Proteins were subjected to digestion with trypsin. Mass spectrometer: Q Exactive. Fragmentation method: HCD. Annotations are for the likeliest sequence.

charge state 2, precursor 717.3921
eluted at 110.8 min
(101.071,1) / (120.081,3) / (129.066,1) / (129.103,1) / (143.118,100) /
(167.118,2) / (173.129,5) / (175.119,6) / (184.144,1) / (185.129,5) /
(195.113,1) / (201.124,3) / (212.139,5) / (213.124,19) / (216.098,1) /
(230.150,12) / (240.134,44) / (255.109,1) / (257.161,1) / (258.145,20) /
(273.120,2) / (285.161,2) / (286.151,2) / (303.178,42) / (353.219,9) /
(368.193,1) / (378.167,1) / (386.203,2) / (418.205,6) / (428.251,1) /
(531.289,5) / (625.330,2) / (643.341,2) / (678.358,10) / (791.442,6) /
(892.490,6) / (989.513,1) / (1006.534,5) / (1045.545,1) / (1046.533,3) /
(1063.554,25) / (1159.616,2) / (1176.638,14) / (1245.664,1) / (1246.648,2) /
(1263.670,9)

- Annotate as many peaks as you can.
  175.119 [y1 +R], 303.178 [y2 +Q], 418.205 [y3 +D], 531.289 [y4 +I], 678.358 [y5 +F], 791.442 [y6 +L], 892.490 [y7 +T], 1006.534 [y8 +N], 1063.554 [y9 +G], 1176.638 [y10 +I], 1263.670 [y11 +S], 258.145 [b2 +[Carbamidomethyl]-LS], 428.251 [b4 +IG], 643.341 [b6 +NT], 286.151 [y2-NH3], 989.513 [y8-NH3], 1045.545 [y9-H2O], 1046.533 [y9-NH3], 1159.616 [y10-NH3], 1245.664 [y11-H2O], 1246.648 [y11-NH3], 240.134 [b2-H2O], 353.219 [b3-H2O], 625.330 [b6-H2O], 143.118 [a1], 230.150 [a2], 173.129 [internal SI-CO], 201.124 [internal SI], 216.098 [internal NT], 255.109 [internal GNT-H2O], 273.120 [internal GNT], 386.203 [internal IGNT], 101.071 [imm Q], 120.081 [imm F]

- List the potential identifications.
  [Carbamidomethyl]-LSIGNTLFIDQR [85%] / anything else [15%]